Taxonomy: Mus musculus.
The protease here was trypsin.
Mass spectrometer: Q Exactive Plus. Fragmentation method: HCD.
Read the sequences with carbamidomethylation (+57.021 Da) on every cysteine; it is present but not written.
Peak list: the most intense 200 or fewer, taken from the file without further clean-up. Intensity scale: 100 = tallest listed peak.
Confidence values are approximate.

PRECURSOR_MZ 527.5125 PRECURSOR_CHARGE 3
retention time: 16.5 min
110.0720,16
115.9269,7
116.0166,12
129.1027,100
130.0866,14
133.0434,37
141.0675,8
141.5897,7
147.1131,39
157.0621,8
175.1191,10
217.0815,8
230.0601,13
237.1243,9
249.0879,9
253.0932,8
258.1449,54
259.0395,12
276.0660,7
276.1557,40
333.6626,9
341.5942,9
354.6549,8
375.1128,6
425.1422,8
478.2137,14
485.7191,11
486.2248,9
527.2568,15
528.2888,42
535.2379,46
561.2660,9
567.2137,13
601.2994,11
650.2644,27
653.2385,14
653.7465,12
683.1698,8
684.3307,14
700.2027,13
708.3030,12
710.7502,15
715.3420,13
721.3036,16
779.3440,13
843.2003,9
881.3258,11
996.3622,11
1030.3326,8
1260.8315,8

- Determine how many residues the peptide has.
  14 residues.

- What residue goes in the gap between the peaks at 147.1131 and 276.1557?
  The gap is 129.0426, which matches glutamate (E), residue mass 129.0426.

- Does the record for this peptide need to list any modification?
  No, there is none to report.

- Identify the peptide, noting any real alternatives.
  1. CDGDHDCADGSDEK	very strong

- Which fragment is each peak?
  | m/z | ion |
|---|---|
| 110.0720 | imm. H |
| 129.1027 | y1-H2O |
| 130.0866 | y1-NH3 |
| 133.0434 | a1 |
| 147.1131 | y1 |
| 253.0932 | DH internal |
| 258.1449 | y2-H2O |
| 276.0660 | b2 |
| 276.1557 | y2 |
| 341.5942 | b6-H2O^2 |
| 375.1128 | DGSD internal |
| 425.1422 | DGDH internal |
| 478.2137 | y4 |
| 535.2379 | y5 |
| 567.2137 | y10^2 |
| 650.2644 | y6 |
| 653.2385 | y12^2 |
| 700.2027 | b6 |
| 710.7502 | y13^2 |
| 721.3036 | y7 |
| 881.3258 | y8 |
| 996.3622 | y9 |

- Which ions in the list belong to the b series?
  b2 and b6.

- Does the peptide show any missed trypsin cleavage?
  Zero missed sites.

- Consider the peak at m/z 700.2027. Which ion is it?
  m/z 700.2027 is assigned as b6, that is, the first 6 residues (CDGDHD), charge 1+.

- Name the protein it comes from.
  Prolow-density lipoprotein receptor-related protein 1 (Lrp1, Q91ZX7), residues 3595 to 3608.